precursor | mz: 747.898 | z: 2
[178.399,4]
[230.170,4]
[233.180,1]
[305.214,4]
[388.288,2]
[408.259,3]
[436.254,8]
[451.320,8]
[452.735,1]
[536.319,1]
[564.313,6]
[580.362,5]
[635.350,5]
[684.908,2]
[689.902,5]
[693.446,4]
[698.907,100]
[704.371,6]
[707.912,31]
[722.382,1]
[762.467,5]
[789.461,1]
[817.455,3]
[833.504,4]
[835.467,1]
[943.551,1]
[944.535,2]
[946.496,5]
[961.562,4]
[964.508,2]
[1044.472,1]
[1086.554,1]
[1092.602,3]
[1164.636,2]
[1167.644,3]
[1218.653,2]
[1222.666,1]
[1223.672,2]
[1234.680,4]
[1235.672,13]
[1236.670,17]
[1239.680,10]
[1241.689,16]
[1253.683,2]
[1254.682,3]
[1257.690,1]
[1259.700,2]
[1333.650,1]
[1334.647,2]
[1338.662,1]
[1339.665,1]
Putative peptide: [TMTpro]-MQAS[Phospho]IEK[TMTpro] 99%
Molecular formula: C49[13C]14H110N11[15N]4O21PS
Monoisotopic mass: 1493.7810 Da
Matched intensity: 54%
Bonds covered: 6 of 6
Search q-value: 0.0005
Protein match: Nucleophosmin (NPM1, P06748)
Position in protein: 251-257
Taxon: Homo sapiens
Neutral mass: 1493.781 Da
Order not fixed by the main ion series: none
Matched peaks: 698.907: precursor-H3PO4²⁺ | 436.254: b1 | 451.320: y1 | 704.371: b4-H3PO4 | 564.313: b2 | 635.350: b3 | 580.362: y2 | 946.496: b6-H3PO4 | 762.467: y4-H3PO4 | 833.504: y5-H3PO4 | 305.214: cleaved tag | 693.446: y3 | 961.562: y6-H3PO4 | 817.455: b5-H3PO4 | 408.259: a1 | 1044.472: b6 | 536.319: a2

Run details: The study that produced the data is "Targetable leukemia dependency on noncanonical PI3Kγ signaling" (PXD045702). The material is from Homo sapiens. Conditions of this sample: extract: phosphopeptide enrichment (Fe-NTA). Peptides were generated by digestion with trypsin. Data were collected with HCD fragmentation on Orbitrap Fusion Lumos.